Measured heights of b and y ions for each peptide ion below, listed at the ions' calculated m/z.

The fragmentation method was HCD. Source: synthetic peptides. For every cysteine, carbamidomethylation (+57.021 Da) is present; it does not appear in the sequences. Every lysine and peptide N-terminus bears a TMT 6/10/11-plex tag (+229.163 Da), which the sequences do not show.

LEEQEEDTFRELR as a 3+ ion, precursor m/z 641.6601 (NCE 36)
[175.119, 43] y1
[288.203, 86] y2
[343.254, 17] b1
[411.235, 100] y6^2+
[468.749, 19] y7^2+
[472.297, 31] b2
[533.270, 20] y8^2+
[601.339, 34] b3
[726.342, 8] y11^2+
[729.398, 26] b4
[753.867, 16] b10^2+
[790.863, 15] y12^2+
[818.389, 48] b11^2+
[858.441, 25] b5
[874.931, 18] b12^2+
[1102.510, 22] b7

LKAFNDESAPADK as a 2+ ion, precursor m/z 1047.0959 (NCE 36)
[343.254, 10] b1
[376.276, 78] y1
[491.303, 10] y2
[659.393, 48] y4
[682.385, 3] b8^2+
[700.512, 18] b2
[717.903, 4] b9^2+
[730.430, 9] y5
[771.549, 14] b3
[817.462, 13] y6
[859.462, 6] b12^2+
[875.972, 7] y12^2+
[918.618, 8] b4
[946.504, 100] y7
[1032.661, 6] b5
[1061.531, 3] y8
[1147.688, 35] b6
[1175.574, 3] y9
[1276.730, 9] b7
[1322.643, 4] y10
[1363.762, 13] b8
[1393.680, 7] y11
[1434.799, 16] b9
[1717.916, 13] b12

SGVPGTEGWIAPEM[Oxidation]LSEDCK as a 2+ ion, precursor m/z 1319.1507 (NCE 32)
[317.202, 6] b1
[374.224, 22] b2
[376.276, 10] y1
[473.292, 100] b3
[536.306, 46] y2
[570.345, 2] b4
[627.366, 4] b5
[651.333, 9] y3
[728.414, 6] b6
[780.376, 6] y4
[857.457, 15] b7
[867.408, 11] y5
[914.478, 8] b8
[980.492, 4] y6
[1083.008, 2] y17^2+
[1100.557, 13] b9
[1127.527, 2] y7
[1213.641, 16] b10
[1284.679, 16] b11
[1353.623, 9] y9
[1424.660, 6] y10

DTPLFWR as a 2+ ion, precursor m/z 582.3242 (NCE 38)
[175.119, 100] y1
[345.197, 66] b1
[361.198, 14] y2
[446.245, 56] b2
[508.267, 7] y3
[543.298, 4] b3
[621.351, 3] y4
[656.382, 79] b4
[718.404, 25] y5
[803.450, 49] b5
[819.451, 52] y6
[989.529, 6] b6

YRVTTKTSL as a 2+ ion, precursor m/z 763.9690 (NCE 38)
[393.234, 46] b1
[549.335, 85] b2
[567.856, 31] y8^2+
[604.382, 69] b6^2+
[648.403, 8] b3
[654.906, 69] b7^2+
[677.440, 38] y4
[698.422, 100] b8^2+
[749.451, 23] b4
[778.487, 31] y5
[850.498, 8] b5
[879.535, 46] y6
[978.603, 54] y7

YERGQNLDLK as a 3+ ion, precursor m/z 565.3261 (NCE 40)
[339.692, 14] b3^2+
[368.203, 7] b4^2+
[376.276, 65] y1
[393.234, 16] b1
[432.232, 4] b5^2+
[489.254, 15] b6^2+
[489.360, 97] y2
[522.276, 24] b2
[545.796, 7] b7^2+
[586.851, 8] y8^2+
[603.309, 100] b8^2+
[604.387, 47] y3
[651.372, 4] y9^2+
[659.851, 5] b9^2+
[678.377, 3] b3
[717.471, 14] y4
[735.399, 14] b4
[831.514, 8] y5
[863.457, 3] b5
[977.500, 6] b6
[1016.594, 8] y7
[1090.584, 2] b7
[1205.611, 17] b8
[1318.695, 2] b9

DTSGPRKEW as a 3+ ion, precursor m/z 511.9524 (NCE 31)
[205.097, 8] y1
[345.197, 49] b1
[346.202, 5] y3^2+
[422.230, 14] b6^2+
[446.245, 14] b2
[472.779, 8] y5^2+
[501.290, 14] y6^2+
[533.277, 22] b3
[544.806, 11] y7^2+
[590.298, 49] b4
[595.330, 100] y8^2+
[691.398, 24] y3

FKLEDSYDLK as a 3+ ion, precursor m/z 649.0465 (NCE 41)
[367.752, 22] b2^2+
[376.276, 57] y1
[377.239, 24] b1
[424.294, 11] b3^2+
[488.815, 24] b4^2+
[489.360, 100] y2
[546.329, 98] b5^2+
[589.845, 17] b6^2+
[604.387, 30] y3
[671.376, 4] b7^2+
[728.890, 68] b8^2+
[734.497, 11] b2
[767.450, 12] y4
[784.950, 9] y9^2+
[785.432, 7] b9^2+
[847.581, 4] b3
[854.482, 39] y5
[969.509, 16] y6
[976.623, 5] b4
[1091.650, 18] b5
[1098.552, 11] y7
[1178.682, 4] b6
[1211.636, 8] y8
[1341.745, 2] b7
[1456.772, 11] b8
[1569.856, 1] b9

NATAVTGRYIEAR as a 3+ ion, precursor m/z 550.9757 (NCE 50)
[175.119, 100] y1
[246.156, 92] y2
[344.213, 61] b1
[375.199, 11] y3
[404.227, 1] y6^2+
[415.250, 56] b2
[483.262, 2] y8^2+
[500.790, 10] b8^2+
[516.298, 78] b3
[568.315, 6] y10^2+
[582.322, 1] b9^2+
[587.335, 56] b4
[651.346, 15] y5
[686.403, 13] b5
[787.451, 4] b6
[844.473, 4] b7
[965.516, 2] y8

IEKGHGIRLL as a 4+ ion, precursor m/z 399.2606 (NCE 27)
[132.102, 2] y1
[341.883, 25] b5^3+
[343.254, 3] b1
[354.729, 12] y6^2+
[360.890, 8] b6^3+
[374.915, 5] y8^3+
[383.240, 2] y7^2+
[398.585, 2] b7^3+
[401.287, 10] y3
[415.281, 12] b3^2+
[417.929, 1] y9^3+
[443.792, 100] b4^2+
[450.619, 4] b8^3+
[472.297, 4] b2
[488.313, 1] b9^3+
[512.321, 5] b5^2+
[514.371, 6] y4
[540.832, 2] b6^2+
[571.393, 45] y5
[708.452, 1] y6

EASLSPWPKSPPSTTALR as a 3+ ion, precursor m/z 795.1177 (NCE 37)
[175.119, 32] y1
[288.203, 3] y2
[359.213, 29] b1
[421.740, 3] y8^2+
[430.250, 17] b2
[460.288, 3] y4
[517.282, 32] b3
[561.336, 2] y5
[630.366, 38] b4
[643.885, 2] y10^2+
[648.367, 2] y6
[692.411, 100] y11^2+
[717.398, 80] b5
[727.924, 28] b9^2+
[745.420, 11] y7
[771.440, 30] b10^2+
[785.451, 11] y12^2+
[814.451, 3] b6
[833.978, 22] y13^2+
[842.473, 49] y8
[877.494, 7] y14^2+
[912.009, 2] b13^2+
[929.505, 26] y9
[934.036, 3] y15^2+
[962.533, 2] b14^2+
[977.552, 4] y16^2+
[1000.530, 21] b7
[1013.070, 8] y17^2+
[1048.575, 5] b16^2+
[1105.117, 4] b17^2+
[1286.763, 4] y10
[1383.816, 18] y11
[1666.948, 2] y13